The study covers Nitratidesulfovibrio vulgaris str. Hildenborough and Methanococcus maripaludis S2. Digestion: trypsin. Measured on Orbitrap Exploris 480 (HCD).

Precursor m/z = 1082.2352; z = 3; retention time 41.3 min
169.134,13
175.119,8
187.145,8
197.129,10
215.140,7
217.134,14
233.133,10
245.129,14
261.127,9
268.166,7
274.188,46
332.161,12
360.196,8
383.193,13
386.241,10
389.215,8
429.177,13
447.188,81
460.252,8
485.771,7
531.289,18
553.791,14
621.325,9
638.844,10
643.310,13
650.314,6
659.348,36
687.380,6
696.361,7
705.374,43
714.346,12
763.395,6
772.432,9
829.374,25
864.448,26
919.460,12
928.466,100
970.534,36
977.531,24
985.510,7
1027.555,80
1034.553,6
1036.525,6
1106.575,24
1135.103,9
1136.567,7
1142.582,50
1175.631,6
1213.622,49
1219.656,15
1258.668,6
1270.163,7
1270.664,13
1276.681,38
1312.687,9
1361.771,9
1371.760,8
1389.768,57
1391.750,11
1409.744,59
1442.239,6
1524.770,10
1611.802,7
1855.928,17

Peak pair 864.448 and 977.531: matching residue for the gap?
A gap of 113.083 fits leucine or isoleucine (L/I), residue mass 113.084.

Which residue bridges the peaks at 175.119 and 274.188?
The gap comes to 99.069. The residue that fits is valine (V), residue mass 99.068.

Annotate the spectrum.
- 928.466: y18^2
- 447.188: internal PFSD
- 1027.555: y10
- 1409.744: y14
- 1389.768: b13
- 1142.582: y11
- 1213.622: y12
- 274.188: y2
- 705.374: y14^2
- 1276.681: b12
- 659.348: y6
- 970.534: y9
- 864.448: b8
- 1106.575: b10
- 977.531: b9
- 531.289: y5
- 1855.928: y18
- 1219.656: b11
- 553.791: b10^2
- 217.134: internal PF-CO
- 245.129: internal PF
- 643.310: internal PFSDPV
- 383.193: b7^2
- 332.161: internal PFS
- 919.460: y18-H2O^2
- 638.844: b12^2
- 197.129: b2-H2O
- 1524.770: y15
- 621.325: b5
- 1361.771: a13
- 1312.687: y13
- 772.432: y7
- 175.119: y1
- 389.215: y3
- 187.145: a2
- 1371.760: b13-H2O
- 460.252: y4
- 485.771: y9^2
- 215.140: b2
- 268.166: internal GIP
- 1611.802: y16
- 1258.668: b12-H2O

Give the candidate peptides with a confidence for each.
{"TLDKYSGVIELGIPFSDPVADGPTIQAADVR": "high"}

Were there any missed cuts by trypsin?
The sequence shows 1: after K4.

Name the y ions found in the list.
y1, y2, y3, y4, y5, y6, y7, y9, y10, y11, y12, y13, y14, y15, y16 and y18.

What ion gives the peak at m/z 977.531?
The identity of the m/z 977.531 peak is b9: the first 9 residues (TLDKYSGVI), charge 1+.

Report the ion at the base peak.
That's y18^2 at m/z 928.466, in other words the last 18 residues (PFSDPVADGPTIQAADVR), charge 2+.